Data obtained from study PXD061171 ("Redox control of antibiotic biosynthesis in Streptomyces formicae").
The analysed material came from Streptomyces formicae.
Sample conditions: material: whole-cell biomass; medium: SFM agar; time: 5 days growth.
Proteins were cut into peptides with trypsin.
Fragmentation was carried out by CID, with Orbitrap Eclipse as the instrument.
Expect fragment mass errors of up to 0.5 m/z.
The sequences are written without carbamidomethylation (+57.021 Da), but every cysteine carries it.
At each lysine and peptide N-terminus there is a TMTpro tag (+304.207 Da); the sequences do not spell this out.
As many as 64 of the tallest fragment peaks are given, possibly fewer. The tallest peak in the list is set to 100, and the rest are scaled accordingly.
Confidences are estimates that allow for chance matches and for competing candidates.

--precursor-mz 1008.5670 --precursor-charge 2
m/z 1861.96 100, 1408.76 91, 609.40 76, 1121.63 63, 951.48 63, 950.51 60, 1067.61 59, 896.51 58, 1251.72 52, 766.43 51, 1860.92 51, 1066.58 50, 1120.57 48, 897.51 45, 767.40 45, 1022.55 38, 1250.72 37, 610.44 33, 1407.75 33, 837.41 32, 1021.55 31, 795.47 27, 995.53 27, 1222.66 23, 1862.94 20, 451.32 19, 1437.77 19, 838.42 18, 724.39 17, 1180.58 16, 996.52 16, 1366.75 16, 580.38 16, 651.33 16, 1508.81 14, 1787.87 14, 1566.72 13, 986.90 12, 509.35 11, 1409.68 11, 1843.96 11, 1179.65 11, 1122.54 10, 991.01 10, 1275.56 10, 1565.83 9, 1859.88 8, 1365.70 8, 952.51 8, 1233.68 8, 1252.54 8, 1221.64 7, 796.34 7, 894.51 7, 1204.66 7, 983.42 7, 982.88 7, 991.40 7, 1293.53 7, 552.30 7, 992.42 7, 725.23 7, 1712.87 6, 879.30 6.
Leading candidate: GFAADAIAVTADGTK (confidence 0.99)
PTMs: only the fixed ones
Molecular formula: C77[13C]14H148N18[15N]4O28
Monoisotopic mass: 2015.1185 Da
Matched intensity: 45%
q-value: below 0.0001
Measured neutral mass: 2015.119 Da
Order not shown by the fragments: G1-F2, G13-T14
Ion assignments: 609.40: y3; 950.51: b7; 896.51: y6; 766.43: b5; 1066.58: y8; 1120.57: b9; 1250.72: y10; 610.44: y3 iso1; 1407.75: b12; 837.41: b6; 1021.55: b8; 795.47: y5; 995.53: y7; 451.32: y1; 838.42: b6 iso1; 724.39: y4; 996.52: y7 iso1; 580.38: b3; 651.33: b4; 509.35: b2; 1179.65: y9; 1565.83: b14; 1365.70: y11; 1233.68: y10-NH3; 1221.64: b10; 796.34: y5 iso1; 1204.66: b10-NH3; 725.23: y4 iso1